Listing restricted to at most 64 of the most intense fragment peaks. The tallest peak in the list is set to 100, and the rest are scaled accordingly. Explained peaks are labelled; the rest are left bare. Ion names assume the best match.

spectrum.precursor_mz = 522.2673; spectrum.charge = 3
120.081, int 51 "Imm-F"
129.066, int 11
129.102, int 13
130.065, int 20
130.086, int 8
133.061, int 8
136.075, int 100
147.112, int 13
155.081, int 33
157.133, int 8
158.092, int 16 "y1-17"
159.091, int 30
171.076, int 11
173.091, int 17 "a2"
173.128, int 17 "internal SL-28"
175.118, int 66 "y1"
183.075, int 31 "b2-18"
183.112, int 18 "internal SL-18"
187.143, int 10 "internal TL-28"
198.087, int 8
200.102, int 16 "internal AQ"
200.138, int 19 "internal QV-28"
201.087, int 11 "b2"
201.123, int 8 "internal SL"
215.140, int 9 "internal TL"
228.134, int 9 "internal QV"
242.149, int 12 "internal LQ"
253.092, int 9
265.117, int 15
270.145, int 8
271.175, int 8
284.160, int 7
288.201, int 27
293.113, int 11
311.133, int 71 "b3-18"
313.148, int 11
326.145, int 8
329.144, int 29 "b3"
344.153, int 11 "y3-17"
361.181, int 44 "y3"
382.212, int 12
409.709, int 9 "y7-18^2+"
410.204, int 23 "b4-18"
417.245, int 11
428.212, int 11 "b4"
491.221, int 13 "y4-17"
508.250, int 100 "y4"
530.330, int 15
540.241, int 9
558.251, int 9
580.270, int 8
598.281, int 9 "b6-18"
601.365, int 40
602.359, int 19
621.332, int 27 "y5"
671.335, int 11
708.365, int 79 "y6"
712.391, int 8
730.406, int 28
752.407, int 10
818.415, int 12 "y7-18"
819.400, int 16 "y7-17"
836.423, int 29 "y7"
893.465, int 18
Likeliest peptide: EAQVSTLQSLFGER (99%)
Mods: none
Formula: C67H109N19O24
Theoretical neutral mass: 1563.7893 Da
Mass error: -5.9 ppm
Matched intensity: 58%
Protein match: Origin recognition complex subunit 5 (Orc5, Q9WUV0)
Position in protein: 12-25
Observed mass: 1563.780 Da

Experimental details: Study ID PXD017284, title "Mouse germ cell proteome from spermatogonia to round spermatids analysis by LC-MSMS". The sample derives from Mus musculus. Peptides were produced with trypsin as the protease. How were the spectra acquired? On Q Exactive HF, using HCD.